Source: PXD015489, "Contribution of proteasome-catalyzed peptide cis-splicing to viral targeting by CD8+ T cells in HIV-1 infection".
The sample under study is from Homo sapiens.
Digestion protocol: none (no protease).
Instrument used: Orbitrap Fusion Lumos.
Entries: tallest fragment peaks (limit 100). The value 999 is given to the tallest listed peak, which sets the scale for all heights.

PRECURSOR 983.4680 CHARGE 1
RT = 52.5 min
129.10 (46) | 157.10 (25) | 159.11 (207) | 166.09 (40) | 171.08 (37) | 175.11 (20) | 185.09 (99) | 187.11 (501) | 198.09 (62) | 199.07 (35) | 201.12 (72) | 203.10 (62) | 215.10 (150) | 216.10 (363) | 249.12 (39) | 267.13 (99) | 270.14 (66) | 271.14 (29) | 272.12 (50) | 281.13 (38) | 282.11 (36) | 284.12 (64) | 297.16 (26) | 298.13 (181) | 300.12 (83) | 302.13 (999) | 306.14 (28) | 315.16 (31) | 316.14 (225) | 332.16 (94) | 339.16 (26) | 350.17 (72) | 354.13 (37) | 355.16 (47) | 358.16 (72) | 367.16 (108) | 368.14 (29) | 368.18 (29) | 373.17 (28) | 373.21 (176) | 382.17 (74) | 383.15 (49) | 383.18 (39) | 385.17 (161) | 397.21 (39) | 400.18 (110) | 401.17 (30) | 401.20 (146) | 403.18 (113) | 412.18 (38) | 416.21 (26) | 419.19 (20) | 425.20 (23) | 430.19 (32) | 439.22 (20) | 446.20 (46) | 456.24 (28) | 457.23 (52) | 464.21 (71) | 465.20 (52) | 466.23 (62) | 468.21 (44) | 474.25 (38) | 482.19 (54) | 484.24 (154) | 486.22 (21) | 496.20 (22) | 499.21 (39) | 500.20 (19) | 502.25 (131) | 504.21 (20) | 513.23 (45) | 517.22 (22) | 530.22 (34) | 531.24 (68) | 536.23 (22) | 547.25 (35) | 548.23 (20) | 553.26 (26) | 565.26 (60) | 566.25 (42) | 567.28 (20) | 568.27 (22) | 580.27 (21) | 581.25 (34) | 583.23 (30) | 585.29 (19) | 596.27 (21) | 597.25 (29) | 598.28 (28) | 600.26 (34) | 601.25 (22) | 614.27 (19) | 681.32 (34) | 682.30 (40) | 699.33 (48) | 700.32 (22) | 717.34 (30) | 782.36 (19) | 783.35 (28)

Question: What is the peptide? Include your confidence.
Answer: SVDVTNTTF
Reliability: 99%

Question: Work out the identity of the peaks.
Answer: 159.11: a(2), 166.09: y(1), 187.11: b(2), 249.12: y(2)-18, 267.13: y(2), 297.16: VTN-18 internal, 302.13: b(3), 315.16: VTN internal, 350.17: y(3)-18, 368.18: y(3), 373.21: a(4), 401.20: b(4), 416.21: VTNT internal, 430.19: DVTN internal, 464.21: y(4)-18, 465.20: y(4)-17, 474.25: a(5), 484.24: b(5)-18, 502.25: b(5), 565.26: y(5)-18, 566.25: y(5)-17, 598.28: b(6)-18, 699.33: b(7)-18, 700.32: b(7)-17, 717.34: b(7)